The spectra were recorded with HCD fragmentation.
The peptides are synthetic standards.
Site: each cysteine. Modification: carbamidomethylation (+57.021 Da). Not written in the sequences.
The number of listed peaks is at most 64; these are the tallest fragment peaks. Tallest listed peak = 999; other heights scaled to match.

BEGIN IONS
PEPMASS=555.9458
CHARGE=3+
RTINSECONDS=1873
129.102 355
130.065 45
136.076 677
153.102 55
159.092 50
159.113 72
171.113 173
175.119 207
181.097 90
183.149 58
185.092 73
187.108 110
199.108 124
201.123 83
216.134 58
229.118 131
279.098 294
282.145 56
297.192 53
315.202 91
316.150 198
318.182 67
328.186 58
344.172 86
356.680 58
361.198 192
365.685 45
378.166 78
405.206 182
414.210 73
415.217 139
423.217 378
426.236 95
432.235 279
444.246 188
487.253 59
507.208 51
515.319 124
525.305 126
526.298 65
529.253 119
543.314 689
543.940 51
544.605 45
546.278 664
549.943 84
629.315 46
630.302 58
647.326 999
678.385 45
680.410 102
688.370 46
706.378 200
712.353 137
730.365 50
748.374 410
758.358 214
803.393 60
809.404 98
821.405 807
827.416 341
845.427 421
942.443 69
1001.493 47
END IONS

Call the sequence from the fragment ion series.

At charge 3+, a precursor m/z of 555.9458 gives a neutral mass of 1664.816 Da.

The y ladder begins at 19.018 (water plus a proton) and is read from the C-terminus:
y1 175.119: +156.101 = R
y2 361.198: +186.079 = W
y3 432.235: +71.037 = A
y4 546.278: +114.043 = N
y5 647.326: +101.048 = T
y6 748.374: +101.048 = T
y7 845.427: +97.053 = P
From: last y ion; to: whole peptide (MH+); difference: 820.40 = unidentified residues

Reading from the N-terminal end, the b series starts at a proton (1.007):
b2 216.134: +215.127 = maybe K + S; order not shown
b3 315.202: +99.068 = V
b4 444.246: +129.044 = E
b5 543.314: +99.068 = V
b6 706.378: +163.064 = Y
b7 821.405: +115.027 = D

These singly charged ions give only part of the sequence: [215.127]VEVYDPTTNAWR.

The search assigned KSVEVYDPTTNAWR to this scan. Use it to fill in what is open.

KS weighs 215.127, for the gap of 215.127.
Total: 1664.816 Da calculated, 1664.816 Da from the precursor.

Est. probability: 0.99
Fragment annotation: y5 (647.326), b7 (821.405), b5 (543.314), Y immonium (136.076), y4 (546.278), y7 (845.427), y6 (748.374), y7^2 (423.217), y7-18 (827.416), internal-YD (279.098), y3 (432.235), y1 (175.119), b6 (706.378), internal-SVE (316.150), y2 (361.198), b4 (444.246), internal-SVEV (415.217), internal-VE (229.118), b5-18 (525.305), a5 (515.319), b2-17 (199.108), y4-17 (529.253), internal-SV (187.108), b4-18 (426.236), b3 (315.202), y2-17 (344.172), parent-18^3 (549.943), internal-VE-28 (201.123), internal-VYD (378.166), y7-18^2 (414.210), internal-SV-28 (159.113), y8-18 (942.443), b7-18 (803.393), internal-VEV (328.186), b2 (216.134), y5-17 (630.302), b3-18 (297.192), internal-EVYD (507.208), W immonium (159.092), y6-18 (730.365), b9-18 (1001.493), b6-18 (688.370), y5-18 (629.315), y6-18^2 (365.685), a6 (678.385)